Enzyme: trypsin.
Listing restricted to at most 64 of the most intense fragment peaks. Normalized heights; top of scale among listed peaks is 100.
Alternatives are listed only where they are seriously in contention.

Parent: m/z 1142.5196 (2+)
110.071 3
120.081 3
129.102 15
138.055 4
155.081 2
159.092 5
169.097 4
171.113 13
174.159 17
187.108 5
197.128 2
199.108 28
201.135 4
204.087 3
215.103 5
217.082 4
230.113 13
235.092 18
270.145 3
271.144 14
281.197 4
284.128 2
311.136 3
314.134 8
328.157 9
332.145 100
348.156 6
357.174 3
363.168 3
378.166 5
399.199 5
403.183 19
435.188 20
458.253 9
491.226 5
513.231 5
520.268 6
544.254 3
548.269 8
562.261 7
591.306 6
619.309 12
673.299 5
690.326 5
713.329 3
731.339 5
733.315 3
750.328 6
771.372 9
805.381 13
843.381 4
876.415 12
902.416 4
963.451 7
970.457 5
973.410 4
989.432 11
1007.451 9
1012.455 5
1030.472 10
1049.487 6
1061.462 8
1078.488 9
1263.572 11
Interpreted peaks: y3 (332.145) | internal PT (199.108) | b4 (435.188) | y4 (403.183) | y2 (235.092) | internal GI (171.113) | b7 (805.381) | b6 (619.309) | b8 (876.415) | b11 (1263.572) | b5 (548.269) | y3-H2O (314.134) | b9 (963.451) | b2 (215.103) | y5-H2O (513.231) | imm(W) (159.092) | a2 (187.108) | internal QYAQ (491.226) | b3 (378.166) | internal AQQA (399.199) | y2-H2O (217.082) | internal AP (169.097) | internal QYA (363.168) | internal APT (270.145)
Match: DVYGIAWASNWQYAQQAPTD
Est. probability: 0.99
Modifications: none; Formula: C104H142N26O33; Error: +0.6 ppm; Matched intensity: 56%; Bonds covered: 12 of 19; Measured neutral mass: 2283.025 Da; Residues the ladder does not order: D1-V2, N10-W11, Q12-Q16, T19-D20